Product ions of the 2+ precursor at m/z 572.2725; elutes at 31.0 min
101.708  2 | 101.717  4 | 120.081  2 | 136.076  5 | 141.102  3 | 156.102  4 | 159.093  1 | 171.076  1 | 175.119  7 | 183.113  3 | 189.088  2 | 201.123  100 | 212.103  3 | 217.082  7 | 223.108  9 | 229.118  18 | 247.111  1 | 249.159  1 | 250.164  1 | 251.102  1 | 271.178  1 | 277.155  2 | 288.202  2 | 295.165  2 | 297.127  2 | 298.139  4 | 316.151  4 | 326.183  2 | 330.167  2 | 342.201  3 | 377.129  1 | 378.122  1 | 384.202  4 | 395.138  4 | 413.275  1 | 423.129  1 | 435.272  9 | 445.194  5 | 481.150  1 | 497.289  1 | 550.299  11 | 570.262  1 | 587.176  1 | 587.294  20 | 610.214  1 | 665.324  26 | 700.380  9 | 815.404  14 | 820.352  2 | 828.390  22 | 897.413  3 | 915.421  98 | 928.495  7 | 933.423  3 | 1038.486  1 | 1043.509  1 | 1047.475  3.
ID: DISYDDFIR (confidence 99%)
Chemical formula: C51H74N12O18
Precursor mass error: +5.3 ppm
Intensity explained: 72%
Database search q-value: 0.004
Protein: Methionine--tRNA ligase (metG, A0A1M6HVC8)
Termini: one end was not made by the enzyme
Matched peaks:
mz,ion
120.08,imm F
136.08,imm Y
175.12,y1+
201.12,a2+
223.11,int(SY-CO)
229.12,b2+
251.10,int(SY)
271.18,y2-NH3+
288.20,y2+
298.14,b3-H2O+
316.15,b3+
435.27,y3+
550.30,y4+
665.32,y5+
828.39,y6+
897.41,y7-H2O+
915.42,y7+

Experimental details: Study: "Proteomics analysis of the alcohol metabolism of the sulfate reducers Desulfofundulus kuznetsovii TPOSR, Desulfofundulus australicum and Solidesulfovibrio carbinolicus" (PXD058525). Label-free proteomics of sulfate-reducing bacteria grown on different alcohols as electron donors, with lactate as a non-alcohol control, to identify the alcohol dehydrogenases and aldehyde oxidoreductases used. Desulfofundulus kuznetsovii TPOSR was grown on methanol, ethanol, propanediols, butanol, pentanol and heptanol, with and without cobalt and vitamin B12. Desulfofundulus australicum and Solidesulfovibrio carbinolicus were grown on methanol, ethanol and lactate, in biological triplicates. The protease used was trypsin. Instrument: Orbitrap Exploris 480; fragmentation: HCD.